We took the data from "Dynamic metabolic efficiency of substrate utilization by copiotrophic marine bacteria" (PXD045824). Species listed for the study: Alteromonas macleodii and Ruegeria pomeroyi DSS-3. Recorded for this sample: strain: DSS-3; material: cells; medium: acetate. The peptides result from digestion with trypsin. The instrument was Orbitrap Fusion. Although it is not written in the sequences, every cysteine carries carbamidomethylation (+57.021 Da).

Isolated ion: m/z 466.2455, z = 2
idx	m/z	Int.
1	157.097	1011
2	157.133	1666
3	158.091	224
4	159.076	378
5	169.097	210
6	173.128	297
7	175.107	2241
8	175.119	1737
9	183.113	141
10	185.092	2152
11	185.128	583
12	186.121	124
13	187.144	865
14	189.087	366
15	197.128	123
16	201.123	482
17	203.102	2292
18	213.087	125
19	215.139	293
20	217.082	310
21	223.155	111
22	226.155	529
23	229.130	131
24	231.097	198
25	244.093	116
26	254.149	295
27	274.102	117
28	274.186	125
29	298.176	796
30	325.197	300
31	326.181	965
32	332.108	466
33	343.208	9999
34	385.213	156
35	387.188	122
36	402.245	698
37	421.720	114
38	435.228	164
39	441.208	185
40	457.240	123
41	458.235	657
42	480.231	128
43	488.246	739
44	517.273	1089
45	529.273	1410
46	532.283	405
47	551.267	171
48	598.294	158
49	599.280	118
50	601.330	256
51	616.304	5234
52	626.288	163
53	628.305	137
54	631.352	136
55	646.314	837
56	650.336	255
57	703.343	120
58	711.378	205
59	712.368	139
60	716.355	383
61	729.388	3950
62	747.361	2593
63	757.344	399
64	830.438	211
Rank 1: TTLSADPAR
Estimated confidence: 0.99
Modifications: none | Monoisotopic mass: 930.4771 Da | Error: -0.7 ppm | Cleavages seen: 7 of 8 | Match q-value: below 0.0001 | Protein: Phosphoenolpyruvate carboxykinase (ATP) (pckA, Q5LVJ2) | Protein positions: 244-252 | Precursor neutral mass: 930.476 Da
Ions assigned:
m/z 158.09: y1-NH3
m/z 159.08: SA internal
m/z 169.10: PA internal
m/z 173.13: LS-CO internal
m/z 175.11: a2
m/z 175.12: y1
m/z 183.11: LS-H2O internal
m/z 185.09: b2-H2O
m/z 187.14: TL-CO internal
m/z 197.13: TL-H2O internal
m/z 201.12: LS internal
m/z 203.10: b2
m/z 213.09: DP internal
m/z 215.14: TL internal
m/z 229.13: y2-NH3
m/z 274.10: SAD internal
m/z 298.18: b3-H2O
m/z 325.20: y3-H2O
m/z 326.18: y3-NH3
m/z 343.21: y3
m/z 387.19: LSAD internal
m/z 441.21: y4-NH3
m/z 457.24: p-H2O++
m/z 458.24: y4
m/z 529.27: y5
m/z 598.29: y6-H2O
m/z 599.28: y6-NH3
m/z 616.30: y6
m/z 711.38: y7-H2O
m/z 712.37: y7-NH3
m/z 729.39: y7
m/z 830.44: y8
Apparently also in the isolation window: SEDLPTDR, 2+, precursor 466.72. Ions: b2 217.08, b3 332.11, y4 488.25, y5 601.33, y6 716.36